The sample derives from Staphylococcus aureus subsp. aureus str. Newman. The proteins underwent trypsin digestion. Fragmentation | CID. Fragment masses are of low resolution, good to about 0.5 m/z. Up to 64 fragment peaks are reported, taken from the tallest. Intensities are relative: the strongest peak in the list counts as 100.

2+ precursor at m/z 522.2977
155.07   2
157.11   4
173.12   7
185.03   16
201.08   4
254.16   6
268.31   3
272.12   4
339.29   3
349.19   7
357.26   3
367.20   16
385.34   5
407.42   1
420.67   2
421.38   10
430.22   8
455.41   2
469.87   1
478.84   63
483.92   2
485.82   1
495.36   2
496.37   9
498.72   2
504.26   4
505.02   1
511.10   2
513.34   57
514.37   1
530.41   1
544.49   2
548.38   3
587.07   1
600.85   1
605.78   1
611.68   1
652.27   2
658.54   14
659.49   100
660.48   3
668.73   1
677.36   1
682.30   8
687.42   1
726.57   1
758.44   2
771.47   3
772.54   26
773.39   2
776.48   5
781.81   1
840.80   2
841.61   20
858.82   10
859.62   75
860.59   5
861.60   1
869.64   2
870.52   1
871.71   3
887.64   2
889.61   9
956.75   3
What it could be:
1. SPSIYEVIK[+8.0142] 99%
Monoisotopic mass: 1042.5790 Da
Mass error: +1.8 ppm
Intensity explained: 80%
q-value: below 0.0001
Species: Staphylococcus aureus
Observed mass: 1042.581 Da
Stretches of unproven order: none
Fragment annotation:
155.07 → y1
157.11 → a2
185.03 → b2
254.16 → b3-H2O
268.31 → y2
272.12 → b3
357.26 → a4
367.20 → b4-H2O or y3
385.34 → b4
421.38 → y7-H2O++
478.84 → y8++
496.37 → y4
513.34 → p-H2O++
548.38 → b5
659.49 → y5
660.48 → y5 13C
677.36 → b6
758.44 → b7-H2O
772.54 → y6
773.39 → y6 13C
776.48 → b7
841.61 → y7-H2O
859.62 → y7
860.59 → y7 13C
889.61 → b8
956.75 → y8